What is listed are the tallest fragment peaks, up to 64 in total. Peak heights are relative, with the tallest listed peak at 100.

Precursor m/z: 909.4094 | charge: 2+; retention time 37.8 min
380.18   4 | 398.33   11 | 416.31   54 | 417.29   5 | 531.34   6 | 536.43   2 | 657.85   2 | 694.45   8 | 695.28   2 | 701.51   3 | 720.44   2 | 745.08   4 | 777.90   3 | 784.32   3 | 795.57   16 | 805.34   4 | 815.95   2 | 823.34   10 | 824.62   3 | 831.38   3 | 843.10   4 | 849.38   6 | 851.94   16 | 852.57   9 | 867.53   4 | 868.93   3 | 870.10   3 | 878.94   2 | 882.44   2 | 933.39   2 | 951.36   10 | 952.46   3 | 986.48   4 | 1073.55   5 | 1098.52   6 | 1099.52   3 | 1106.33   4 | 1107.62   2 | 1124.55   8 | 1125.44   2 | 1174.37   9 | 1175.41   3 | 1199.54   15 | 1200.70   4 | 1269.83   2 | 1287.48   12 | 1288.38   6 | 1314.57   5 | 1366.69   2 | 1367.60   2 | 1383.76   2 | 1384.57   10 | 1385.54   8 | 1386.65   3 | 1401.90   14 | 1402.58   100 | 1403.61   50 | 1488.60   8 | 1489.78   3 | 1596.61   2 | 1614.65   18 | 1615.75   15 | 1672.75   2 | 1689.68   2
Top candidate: DLTSSDTFKEYDPDGK
Match probability: 99%
Formula: C78H116N18O32
Monoisotopic mass: 1816.8003 Da
Matched intensity: 78%
Precursor neutral mass: 1816.804 Da
Residues whose order the peaks leave open: P13-D14, G15-K16
Explained peaks: {"b12": 1402.58, "y4": 416.31, "b12 isotope": 1403.61, "b14": 1614.65, "y14++": 795.57, "y15++": 851.94, "b14 isotope": 1615.75, "y10": 1199.54, "b11": 1287.48, "y4-H2O": 398.33, "y7": 823.34, "y8": 951.36, "b12-H2O or y12-NH3": 1384.57, "b10": 1124.55, "y6": 694.45, "y13": 1488.60, "b11 isotope": 1288.38, "y5": 531.34, "b8-H2O": 849.38, "y9": 1098.52, "y11": 1314.57, "y13++": 745.08, "y7-H2O": 805.34, "y10 isotope": 1200.70, "y9 isotope": 1099.52, "y13 isotope": 1489.78, "y12++": 701.51, "y8 isotope": 952.46, "y11++": 657.85, "b10-NH3": 1107.62, "y6 isotope": 695.28, "b10 isotope": 1125.44, "b14-H2O": 1596.61, "y8-H2O": 933.39}

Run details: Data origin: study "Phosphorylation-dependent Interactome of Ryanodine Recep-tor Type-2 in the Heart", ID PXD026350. Sampled organism(s): Mus musculus. The study maps proteins that bind the cardiac ryanodine receptor RyR2 in mouse ventricles and asks how phosphorylation at serine 2814 changes these interactions. Wild-type ventricular lysates were pulled down with anti-RyR2 antibody, IgG isotype control or beads only. Parallel anti-RyR2 pull-downs were done from wild-type, S2814A (non-phosphorylatable) and S2814D (phosphomimetic) knock-in mice. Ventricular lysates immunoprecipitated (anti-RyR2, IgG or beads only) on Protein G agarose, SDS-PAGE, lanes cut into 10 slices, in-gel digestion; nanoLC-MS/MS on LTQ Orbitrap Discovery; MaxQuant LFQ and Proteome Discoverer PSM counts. Sample conditions: material: heart ventricle lysate; treatment: anti-RyR2 antibody. Protein cleavage by trypsin. Fragmentation: CID; instrument: LTQ Orbitrap Discovery. The fragment scans are low resolution (about ±0.5 m/z).